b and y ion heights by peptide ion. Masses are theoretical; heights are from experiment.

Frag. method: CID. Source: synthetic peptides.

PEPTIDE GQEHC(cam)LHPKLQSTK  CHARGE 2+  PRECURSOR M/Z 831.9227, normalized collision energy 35
248.160[1] <y2>|335.193[9] <y3>|401.245[1] <y7^2>|452.189[11] <b4>|
463.251[7] <y4>|480.211[2] <b8^2>|526.317[1] <y9^2>|544.259[2] <b9^2>|
576.335[14] <y5>|600.801[1] <b10^2>|606.332[5] <y10^2>|612.219[12] <b5>|
664.830[8] <b11^2>|674.861[36] <y11^2>|704.430[9] <y6>|708.346[11] <b12^2>|
725.304[37] <b6>|739.383[11] <y12^2>|758.870[26] <b13^2>|801.483[100] <y7>|
803.412[10] <y13^2>|862.362[77] <b7>|938.542[28] <y8>|959.415[3] <b8>|
1051.626[15] <y9>|1087.510[9] <b9>|1200.594[3] <b10>|1211.656[17] <y10>|
1328.653[10] <b11>|1348.715[2] <y11>|1415.685[1] <b12>|1477.758[1] <y12>|
1516.733[1] <b13>

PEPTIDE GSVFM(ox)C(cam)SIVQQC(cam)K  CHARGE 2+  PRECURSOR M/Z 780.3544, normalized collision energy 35
244.129[2] <b3>|307.143[19] <y2>|388.210[1] <y6^2>|391.198[4] <b4>|
435.202[30] <y3>|538.233[8] <b5>|563.261[100] <y4>|585.259[15] <y9^2>|
658.793[88] <y10^2>|662.329[86] <y5>|698.264[12] <b6>|708.328[22] <y11^2>|
751.844[66] <y12^2>|775.413[2] <y6>|785.296[1] <b7>|862.445[44] <y7>|
898.380[26] <b8>|997.448[55] <b9>|1022.476[65] <y8>|1125.507[34] <b10>|
1169.511[38] <y9>|1253.565[24] <b11>|1316.580[13] <y10>|1413.596[15] <b12>|
1415.648[1] <y11>

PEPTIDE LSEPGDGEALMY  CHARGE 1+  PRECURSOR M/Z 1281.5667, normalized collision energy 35
426.206[1] <y3>|427.219[1] <b4>|484.240[1] <b5>|497.243[1] <y4>|
599.267[4] <b6>|626.285[1] <y5>|656.289[2] <b7>|683.307[3] <y6>|
785.331[8] <b8>|798.334[1] <y7>|855.355[1] <y8>|856.368[14] <b9>|
952.408[100] <y9>|969.452[51] <b10>|1081.451[11] <y10>|1100.493[64] <b11>|
1168.483[1] <y11>

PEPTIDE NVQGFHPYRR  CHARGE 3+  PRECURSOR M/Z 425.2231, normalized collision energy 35
175.119[1] <y1>|214.119[6] <b2>|296.172[2] <y4^2>|342.167[2] <b6^2>|
342.177[2] <b3>|364.701[1] <y5^2>|390.693[3] <b7^2>|399.199[1] <b4>|
438.235[1] <y6^2>|466.746[13] <y7^2>|472.225[1] <b8^2>|494.283[1] <y3>|
530.775[100] <y8^2>|546.267[1] <b5>|550.275[1] <b9^2>|580.310[2] <y9^2>|
591.336[1] <y4>|683.326[1] <b6>|780.379[1] <b7>|943.442[1] <b8>

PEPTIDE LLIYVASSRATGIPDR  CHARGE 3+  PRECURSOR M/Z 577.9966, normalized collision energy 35
175.119[3] <y1>|194.103[1] <y3^2>|227.175[28] <b2>|250.645[1] <y4^2>|
279.156[1] <y5^2>|290.146[1] <y2>|329.680[3] <y6^2>|340.259[14] <b3>|
365.198[2] <y7^2>|387.199[30] <y3>|443.249[11] <y8^2>|486.765[13] <y9^2>|
500.283[9] <y4>|502.300[65] <b9^2>|503.323[16] <b4>|530.281[27] <y10^2>|
537.819[37] <b10^2>|557.304[65] <y5>|565.799[94] <y11^2>|588.343[42] <b11^2>|
602.391[17] <b5>|615.333[41] <y12^2>|616.854[10] <b12^2>|658.352[29] <y6>|
673.396[56] <b13^2>|673.428[56] <b6>|696.865[62] <y13^2>|721.922[4] <b14^2>|
729.389[33] <y7>|753.407[100] <y14^2>|760.460[32] <b7>|779.435[5] <b15^2>|
809.949[14] <y15^2>|847.492[3] <b8>|885.490[1] <y8>|972.522[1] <y9>|
1003.594[4] <b9>|1059.554[1] <y10>|1074.631[6] <b10>|1130.591[1] <y11>|
1175.678[1] <b11>|1229.660[1] <y12>|1232.700[4] <b12>|1345.784[1] <b13>

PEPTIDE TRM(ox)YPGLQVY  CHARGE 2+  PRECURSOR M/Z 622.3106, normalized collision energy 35
182.081[1] <y1>|258.156[1] <b2>|281.150[5] <y2>|333.157[1] <b5^2>|
405.191[1] <b3>|409.208[2] <y3>|418.210[1] <b7^2>|482.239[18] <b8^2>|
522.292[9] <y4>|531.774[100] <b9^2>|568.255[12] <b4>|571.787[1] <y9^2>|
579.314[1] <y5>|665.308[1] <b5>|676.366[10] <y6>|722.329[1] <b6>|
835.413[8] <b7>|839.430[1] <y7>|963.472[12] <b8>|986.465[1] <y8>|
1062.540[4] <b9>|1142.566[1] <y9>